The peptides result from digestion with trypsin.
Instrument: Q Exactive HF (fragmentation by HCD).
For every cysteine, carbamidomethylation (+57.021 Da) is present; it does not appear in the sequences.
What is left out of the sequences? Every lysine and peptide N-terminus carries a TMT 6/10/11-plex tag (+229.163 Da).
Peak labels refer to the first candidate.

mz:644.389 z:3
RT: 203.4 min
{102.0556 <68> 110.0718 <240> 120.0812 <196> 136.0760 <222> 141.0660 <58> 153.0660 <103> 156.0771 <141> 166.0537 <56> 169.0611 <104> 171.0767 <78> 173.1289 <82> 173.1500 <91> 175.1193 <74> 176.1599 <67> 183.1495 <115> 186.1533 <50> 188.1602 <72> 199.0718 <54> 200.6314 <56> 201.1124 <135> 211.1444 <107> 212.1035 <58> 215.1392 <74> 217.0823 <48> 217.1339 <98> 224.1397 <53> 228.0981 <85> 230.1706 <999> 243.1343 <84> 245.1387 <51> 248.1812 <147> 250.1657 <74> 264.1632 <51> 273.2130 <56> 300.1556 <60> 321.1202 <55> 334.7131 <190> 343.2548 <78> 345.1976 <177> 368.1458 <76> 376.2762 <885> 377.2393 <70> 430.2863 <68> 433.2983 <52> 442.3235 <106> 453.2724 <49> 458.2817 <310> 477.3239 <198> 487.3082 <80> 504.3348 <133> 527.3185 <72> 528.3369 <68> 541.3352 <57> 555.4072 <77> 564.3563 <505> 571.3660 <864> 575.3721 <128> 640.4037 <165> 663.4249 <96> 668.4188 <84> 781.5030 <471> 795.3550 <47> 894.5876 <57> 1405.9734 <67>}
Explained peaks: y1 +K = 376.2762 | y2 +T = 477.3239 | y3 +S = 564.3563 | y4 +V = 663.4249 | b1 +D = 345.1976 | b2 +L = 458.2817 | b3 +L = 571.3660 | b4 +P = 668.4188 | b5 +L = 781.5030 | b6 +I = 894.5876 | a2 = 430.2863 | internal IEG = 300.1556 | internal PLIE = 453.2724 | imm E = 102.0556 | cleaved tag = 230.1706
Likeliest peptide: DLLPLIEGSTVSTK, 99%
Theoretical neutral mass: 1930.1392 Da
Explained intensity: 52%
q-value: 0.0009
Observed mass: 1930.145 Da